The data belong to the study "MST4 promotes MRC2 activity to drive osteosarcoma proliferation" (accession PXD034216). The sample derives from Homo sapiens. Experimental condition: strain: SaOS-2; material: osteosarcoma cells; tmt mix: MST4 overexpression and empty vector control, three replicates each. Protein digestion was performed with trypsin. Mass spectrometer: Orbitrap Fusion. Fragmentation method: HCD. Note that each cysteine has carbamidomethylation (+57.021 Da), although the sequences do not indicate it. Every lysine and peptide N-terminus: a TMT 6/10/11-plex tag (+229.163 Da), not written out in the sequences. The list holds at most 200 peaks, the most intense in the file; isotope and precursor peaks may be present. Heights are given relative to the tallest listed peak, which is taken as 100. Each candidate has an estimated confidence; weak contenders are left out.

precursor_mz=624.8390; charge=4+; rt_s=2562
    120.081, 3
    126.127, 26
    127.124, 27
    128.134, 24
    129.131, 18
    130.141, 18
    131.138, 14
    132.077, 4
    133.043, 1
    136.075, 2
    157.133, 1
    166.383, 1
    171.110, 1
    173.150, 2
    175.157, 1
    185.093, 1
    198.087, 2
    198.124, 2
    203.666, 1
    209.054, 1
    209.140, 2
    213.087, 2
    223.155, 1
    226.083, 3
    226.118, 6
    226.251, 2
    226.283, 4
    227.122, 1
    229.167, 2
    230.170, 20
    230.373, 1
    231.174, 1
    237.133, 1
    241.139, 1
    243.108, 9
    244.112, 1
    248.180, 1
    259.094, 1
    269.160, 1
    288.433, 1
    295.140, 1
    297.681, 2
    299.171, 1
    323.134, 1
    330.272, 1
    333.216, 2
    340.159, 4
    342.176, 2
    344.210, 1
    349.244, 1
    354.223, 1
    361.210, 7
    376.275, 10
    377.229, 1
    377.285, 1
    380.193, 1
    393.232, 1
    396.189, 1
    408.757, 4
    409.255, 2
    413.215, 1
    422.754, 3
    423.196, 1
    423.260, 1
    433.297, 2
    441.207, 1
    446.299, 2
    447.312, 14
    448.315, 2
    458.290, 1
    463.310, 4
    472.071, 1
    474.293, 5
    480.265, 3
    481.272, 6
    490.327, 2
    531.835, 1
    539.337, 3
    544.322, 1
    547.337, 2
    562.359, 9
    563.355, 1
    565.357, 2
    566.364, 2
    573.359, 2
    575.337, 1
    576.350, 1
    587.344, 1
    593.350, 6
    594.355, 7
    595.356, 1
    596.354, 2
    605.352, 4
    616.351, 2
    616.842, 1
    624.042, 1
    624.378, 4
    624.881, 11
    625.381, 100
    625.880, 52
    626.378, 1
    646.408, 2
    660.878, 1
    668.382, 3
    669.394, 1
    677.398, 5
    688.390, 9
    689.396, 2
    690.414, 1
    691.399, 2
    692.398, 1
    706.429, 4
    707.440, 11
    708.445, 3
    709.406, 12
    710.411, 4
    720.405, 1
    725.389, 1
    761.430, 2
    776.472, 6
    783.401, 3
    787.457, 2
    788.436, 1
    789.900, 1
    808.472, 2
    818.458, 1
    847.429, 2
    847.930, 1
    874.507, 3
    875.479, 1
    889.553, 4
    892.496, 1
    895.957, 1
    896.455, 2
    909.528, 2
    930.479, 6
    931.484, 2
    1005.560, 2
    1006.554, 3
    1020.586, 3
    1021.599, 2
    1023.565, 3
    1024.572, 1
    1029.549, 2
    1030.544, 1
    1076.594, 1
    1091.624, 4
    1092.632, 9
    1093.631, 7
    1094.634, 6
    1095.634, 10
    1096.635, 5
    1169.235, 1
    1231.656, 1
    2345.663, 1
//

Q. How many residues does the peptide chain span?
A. A total of 15 residues.

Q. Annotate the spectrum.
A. 126.127 reporter | 127.124 reporter | 128.134 reporter | 129.131 reporter | 130.141 reporter | 131.138 reporter | 136.075 Y immonium | 230.170 tag ion | 231.174 tag ion M+1 | 376.275 y(1)+ | 393.232 b(1)+ | 447.312 y(2)+ | 448.315 y(2)+ M+1 | 480.265 b(2)+ | 531.835 y(5)++ | 565.357 a(3)+ | 575.337 b(3)-H2O+ | 576.350 y(3)+ | 587.344 y(6)-H2O++ | 593.350 b(3)+ | 596.354 y(6)++ | 660.878 y(7)++ | 706.429 b(4)+ | 725.389 y(8)++ | 847.429 y(10)++ | 847.930 y(10)++ M+1 | 895.957 y(11)++ | 896.455 y(11)++ M+1 | 1029.549 b(7)-H2O+ | 1030.544 b(7)-H2O+ M+1

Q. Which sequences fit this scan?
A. YSLIPDEEEEKEEAK 99%

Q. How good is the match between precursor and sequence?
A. Calculated m/z 624.8386 implies an error of +0.7 ppm.

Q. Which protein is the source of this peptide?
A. Zinc finger CCHC domain-containing protein 17 (ZCCHC17, Q9NP64), residues 155 to 169.